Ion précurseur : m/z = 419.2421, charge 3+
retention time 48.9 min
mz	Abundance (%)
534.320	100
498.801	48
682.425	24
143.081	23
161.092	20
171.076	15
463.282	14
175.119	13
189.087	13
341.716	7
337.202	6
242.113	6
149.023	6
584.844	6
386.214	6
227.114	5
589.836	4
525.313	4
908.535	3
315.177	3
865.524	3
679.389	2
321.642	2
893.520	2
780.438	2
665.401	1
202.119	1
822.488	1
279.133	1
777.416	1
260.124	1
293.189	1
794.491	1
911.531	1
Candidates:
#1 STAASRPPVTLR: 99%
Modifications: none
Formula: C53H94N18O17
Mass error: +0.0 ppm
Explained intensity: 89%
Bond coverage: 7 of 11
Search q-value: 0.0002
Observed mass: 1254.704 Da
Termini: one end was not made by the enzyme
What each peak is:
int. AA: 143.081
a2+: 161.092
b2-H2O+: 171.076
y1+: 175.119
b2+: 189.087
b3-H2O+: 242.113
b3+: 260.124
y5++: 293.189
int. ASR: 315.177
y6++: 341.716
int. AASR: 386.214
y8++: 463.282
y9++: 498.801
y10-H2O++: 525.313
y10++: 534.320
y11++: 584.844
y6-NH3+: 665.401
y6+: 682.425
y8-NH3+: 908.535

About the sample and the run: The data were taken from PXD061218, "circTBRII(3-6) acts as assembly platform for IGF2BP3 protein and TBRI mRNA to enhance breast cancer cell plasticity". Species: Homo sapiens. Recorded for this sample: strain: MDA-MB-231; material: cell lysate; extract: RNA pull-down with biotinylated antisense probe, on-bead tryptic digest. enzyme=trypsin. Instrument and fragmentation method: Orbitrap Exploris 480, HCD.